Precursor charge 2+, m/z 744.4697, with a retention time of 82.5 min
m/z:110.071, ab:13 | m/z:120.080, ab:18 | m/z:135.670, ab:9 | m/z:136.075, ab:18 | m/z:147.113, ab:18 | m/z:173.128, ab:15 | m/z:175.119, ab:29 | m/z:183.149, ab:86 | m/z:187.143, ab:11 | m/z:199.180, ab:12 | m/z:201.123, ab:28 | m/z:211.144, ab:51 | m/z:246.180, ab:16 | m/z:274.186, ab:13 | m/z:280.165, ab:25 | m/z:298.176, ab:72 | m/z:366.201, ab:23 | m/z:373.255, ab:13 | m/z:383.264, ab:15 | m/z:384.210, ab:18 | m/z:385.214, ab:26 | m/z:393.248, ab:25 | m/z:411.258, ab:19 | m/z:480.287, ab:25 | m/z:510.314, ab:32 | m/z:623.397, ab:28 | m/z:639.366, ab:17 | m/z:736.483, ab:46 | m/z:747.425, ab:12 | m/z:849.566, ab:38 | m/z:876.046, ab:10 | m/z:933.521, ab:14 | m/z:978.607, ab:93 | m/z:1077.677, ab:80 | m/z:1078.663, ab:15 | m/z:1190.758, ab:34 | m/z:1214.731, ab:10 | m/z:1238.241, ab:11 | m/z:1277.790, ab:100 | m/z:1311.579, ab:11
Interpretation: PLSLVEIILHVVR
Certainty: 99%
Could also be: -
PTMs: none; Elemental formula: C70H122N18O17; Precursor error: +0.9 ppm; Backbone bonds with an ion: 10 of 12; Source protein: 26S proteasome non-ATPase regulatory subunit 13 (PSMD13, Q9UNM6); Location: 73-85; Taxon: Homo sapiens; Order not fixed by the main ion series: P1-L2, V5-E6
Fragment assignments:
175.12	y1
274.19	y2
373.26	y3
510.31	y4
623.40	y5
736.48	y6
849.57	y7
1077.68	y9
1190.76	y10
1277.79	y11
211.14	b2
298.18	b3
411.26	b4
639.37	b6
280.17	b3-H2O
393.25	b4-H2O
183.15	a2
383.26	a4
173.13	internal LS-CO
201.12	internal LS
110.07	Imm-H

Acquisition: The sample under study is from Homo sapiens. Sample details: clinical group: histologically normal; time: adult; material: B cells; extract: SDS-PAGE gel protein fractionation; method: gel fractionation, LTQ Orbitrap Elite; fraction: 16. MS/MS fragmentation: HCD.